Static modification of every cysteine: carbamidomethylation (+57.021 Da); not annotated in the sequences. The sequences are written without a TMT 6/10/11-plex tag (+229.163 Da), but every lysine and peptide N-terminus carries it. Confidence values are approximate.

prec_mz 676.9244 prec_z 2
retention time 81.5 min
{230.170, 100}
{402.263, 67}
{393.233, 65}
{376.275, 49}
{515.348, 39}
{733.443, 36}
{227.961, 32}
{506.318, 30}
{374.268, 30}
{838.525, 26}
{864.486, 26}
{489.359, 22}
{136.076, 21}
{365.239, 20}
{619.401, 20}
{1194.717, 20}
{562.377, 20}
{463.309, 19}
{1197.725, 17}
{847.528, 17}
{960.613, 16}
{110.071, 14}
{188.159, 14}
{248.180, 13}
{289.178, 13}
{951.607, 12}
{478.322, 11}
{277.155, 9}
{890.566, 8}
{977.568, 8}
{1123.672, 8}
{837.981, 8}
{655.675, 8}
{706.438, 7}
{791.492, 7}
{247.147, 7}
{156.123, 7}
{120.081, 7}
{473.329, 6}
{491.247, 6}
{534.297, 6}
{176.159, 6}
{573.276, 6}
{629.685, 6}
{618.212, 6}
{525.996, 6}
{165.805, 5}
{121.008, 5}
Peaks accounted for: {"136.08": "immonium Y", "230.17": "whole tag", "365.24": "a1", "376.28": "y1", "393.23": "b1", "478.32": "a2", "489.36": "y2", "506.32": "b2", "619.40": "b3", "733.44": "b4", "847.53": "y5", "864.49": "b5", "960.61": "y6", "977.57": "b6"}
Assignment: YILNMIK
Probability: 0.98
PTMs: only the fixed ones | Chemical formula: C58[13C]8H111N11[15N]2O14S | Calculated monoisotopic mass: 1351.8303 Da | Precursor mass error: +2.9 ppm | Bonds covered: 6 of 6 | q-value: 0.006 | Precursor neutral mass: 1351.834 Da | Order not shown by the fragments: none

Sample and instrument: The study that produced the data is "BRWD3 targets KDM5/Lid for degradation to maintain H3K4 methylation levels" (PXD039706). The sample was prepared from Drosophila melanogaster. Sample conditions: material: embryos; time: 18-24 h after egg laying; extract: anti-HA immunoprecipitation; mixed conditions: BRWD3-HA IP and Oregon-R control IP, 3 replicates each. Enzyme: trypsin. The instrument in this experiment was Orbitrap Fusion; ions were fragmented by HCD.